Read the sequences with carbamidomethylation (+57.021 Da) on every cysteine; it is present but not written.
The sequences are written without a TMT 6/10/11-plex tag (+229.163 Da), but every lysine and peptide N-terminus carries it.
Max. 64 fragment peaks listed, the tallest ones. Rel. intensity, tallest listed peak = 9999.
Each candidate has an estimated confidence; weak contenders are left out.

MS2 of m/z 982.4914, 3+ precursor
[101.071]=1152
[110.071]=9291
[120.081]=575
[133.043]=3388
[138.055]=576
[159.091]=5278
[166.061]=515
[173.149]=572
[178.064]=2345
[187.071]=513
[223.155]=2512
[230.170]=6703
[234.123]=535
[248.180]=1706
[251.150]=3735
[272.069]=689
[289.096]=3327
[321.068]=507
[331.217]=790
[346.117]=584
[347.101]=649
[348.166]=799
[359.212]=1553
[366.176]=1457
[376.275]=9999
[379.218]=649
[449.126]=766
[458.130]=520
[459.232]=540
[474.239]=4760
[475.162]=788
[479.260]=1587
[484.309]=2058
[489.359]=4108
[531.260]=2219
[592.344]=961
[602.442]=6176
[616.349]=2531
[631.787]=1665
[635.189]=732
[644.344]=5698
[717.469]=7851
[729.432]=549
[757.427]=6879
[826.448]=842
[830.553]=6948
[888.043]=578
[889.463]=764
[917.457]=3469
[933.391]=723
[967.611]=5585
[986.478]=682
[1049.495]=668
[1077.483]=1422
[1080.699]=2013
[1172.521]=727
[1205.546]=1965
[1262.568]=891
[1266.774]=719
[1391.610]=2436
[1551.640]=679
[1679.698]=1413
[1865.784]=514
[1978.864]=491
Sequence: EDGILCCQGECQWLHLDLIK
Assignment confidence: confident, 99%
Other possibilities: -
Elemental formula: C122[13C]8H207N31[15N]2O38S3 | Monoisotopic mass: 2944.4651 Da | Error: -4.3 ppm | Bonds covered: 19 of 19 | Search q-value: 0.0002 | Taxon: Mus musculus | Measured neutral mass: 2944.452 Da
Peak labels: 376.275 [y1]; 110.071 [immonium H]; 717.469 [y4]; 830.553 [y5]; 757.427 [b5]; 230.170 [whole tag]; 602.442 [y3]; 644.344 [b4]; 967.611 [y6]; 159.091 [immonium W]; 474.239 [b2]; 489.359 [y2]; 251.150 [internal-LH]; 917.457 [b6]; 133.043 [immonium C(cam)]; 289.096 [internal-CQ]; 616.349 [a4]; 223.155 [internal-LH-28]; 1391.610 [b10]; 531.260 [b3]; 484.309 [y6^2]; 1080.699 [y7]; 1205.546 [b8]; 479.260 [internal-LHLD]; 359.212 [b1]; 366.176 [internal-HLD]; 1077.483 [b7]; 1679.698 [b12]; 101.071 [immonium Q]; 1262.568 [b9]; 331.217 [a1]; 475.162 [internal-CQGE]; 449.126 [internal-CCQ]; 889.463 [a6]; 1172.521 [b17^2]; 1266.774 [y8]; 1551.640 [b11]; 1049.495 [a7]; 347.101 [internal-GEC]; 346.117 [internal-CQG]; 729.432 [a5]; 1865.784 [b13]; 187.071 [internal-GE]; 321.068 [internal-CC]; 1978.864 [b14]

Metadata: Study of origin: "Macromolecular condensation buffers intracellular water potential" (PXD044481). Source species: Mus musculus. Sample conditions: material: primary lung fibroblasts; tmt channels: control, hypoosmotic, hyperosmotic, low temperature, high temperature (duplicates) mixed in one run. Protease used: trypsin. Mass spectrometer Q Exactive, fragmentation HCD.